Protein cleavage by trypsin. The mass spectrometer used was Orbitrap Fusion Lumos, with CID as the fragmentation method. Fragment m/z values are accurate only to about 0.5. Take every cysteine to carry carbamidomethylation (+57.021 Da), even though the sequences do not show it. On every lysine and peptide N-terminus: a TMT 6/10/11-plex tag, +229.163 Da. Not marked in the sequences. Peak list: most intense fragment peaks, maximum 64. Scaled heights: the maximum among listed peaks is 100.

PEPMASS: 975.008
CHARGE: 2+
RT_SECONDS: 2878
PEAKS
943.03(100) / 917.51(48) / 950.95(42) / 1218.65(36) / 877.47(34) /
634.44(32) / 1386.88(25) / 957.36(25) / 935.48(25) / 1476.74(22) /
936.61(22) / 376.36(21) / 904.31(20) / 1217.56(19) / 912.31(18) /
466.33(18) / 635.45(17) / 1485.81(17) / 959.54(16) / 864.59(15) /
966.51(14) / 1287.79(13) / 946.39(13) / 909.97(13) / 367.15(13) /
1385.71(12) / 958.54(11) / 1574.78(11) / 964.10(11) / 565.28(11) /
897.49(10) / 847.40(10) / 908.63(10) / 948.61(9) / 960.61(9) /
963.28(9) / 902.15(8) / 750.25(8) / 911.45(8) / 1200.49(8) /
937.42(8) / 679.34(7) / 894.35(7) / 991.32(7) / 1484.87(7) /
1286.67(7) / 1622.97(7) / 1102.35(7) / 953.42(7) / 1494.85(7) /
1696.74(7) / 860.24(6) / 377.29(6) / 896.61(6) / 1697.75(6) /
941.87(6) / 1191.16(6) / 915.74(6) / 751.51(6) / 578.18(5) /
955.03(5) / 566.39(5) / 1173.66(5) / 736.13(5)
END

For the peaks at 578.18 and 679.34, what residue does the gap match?
The gap equals 101.16 and corresponds to threonine (T), which has a residue mass of 101.05.

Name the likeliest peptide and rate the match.
1. HVVS[Phospho]PEQIATSDK 99%

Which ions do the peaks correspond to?
  367.15 b1
  376.36 y1
  377.29 y1 13C
  466.33 b2
  565.28 b3
  566.39 b3 13C
  578.18 y3
  634.44 b4-H3PO4
  635.45 b4-H3PO4 13C
  679.34 y4
  750.25 y5
  860.24 b6-H3PO4
  1200.49 y9-NH3
  1217.56 y9
  1286.67 y10-H3PO4
  1385.71 y11-H3PO4
  1484.87 y12-H3PO4

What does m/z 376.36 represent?
m/z 376.36 is labelled y1, which refers to the last residue (K), charge 1+.